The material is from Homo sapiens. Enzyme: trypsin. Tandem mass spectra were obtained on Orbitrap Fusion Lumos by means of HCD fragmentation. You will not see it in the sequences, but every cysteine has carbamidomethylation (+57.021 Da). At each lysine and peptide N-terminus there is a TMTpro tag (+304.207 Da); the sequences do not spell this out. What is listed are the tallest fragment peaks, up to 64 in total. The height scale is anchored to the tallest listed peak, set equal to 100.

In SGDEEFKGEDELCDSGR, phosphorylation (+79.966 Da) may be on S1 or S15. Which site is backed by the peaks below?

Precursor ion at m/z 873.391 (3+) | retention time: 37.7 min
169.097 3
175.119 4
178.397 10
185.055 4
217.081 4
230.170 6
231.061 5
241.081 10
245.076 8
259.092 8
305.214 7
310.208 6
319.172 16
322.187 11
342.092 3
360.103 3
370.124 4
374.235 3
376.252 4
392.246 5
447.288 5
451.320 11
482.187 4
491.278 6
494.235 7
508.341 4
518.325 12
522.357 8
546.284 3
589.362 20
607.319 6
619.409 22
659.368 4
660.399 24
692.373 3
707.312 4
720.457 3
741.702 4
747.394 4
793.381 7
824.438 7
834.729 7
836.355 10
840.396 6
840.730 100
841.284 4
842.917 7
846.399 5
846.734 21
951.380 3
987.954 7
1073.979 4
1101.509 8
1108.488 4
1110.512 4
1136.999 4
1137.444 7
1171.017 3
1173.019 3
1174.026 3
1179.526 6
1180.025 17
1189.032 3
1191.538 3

Evidence: y3+ at 319.172, y7+ at 836.355 and y10+ at 1137.444. Fits S1. Does not fit S15. site: S1 | peptide: S[Phospho]GDEEFKGEDELCDSGR.

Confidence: firm
Assignments:
175.119 → y1+
319.172 → y3+
707.312 → y6+
836.355 → y7+
951.380 → y8+
1137.444 → y10+
987.954 → y14++
1073.979 → y16++
546.284 → b3-H3PO4+
692.373 → b7-H3PO4++
842.917 → b10-H3PO4++
1101.509 → b14-H3PO4++
840.730 → prec-H3PO4+++
305.214 → tag ion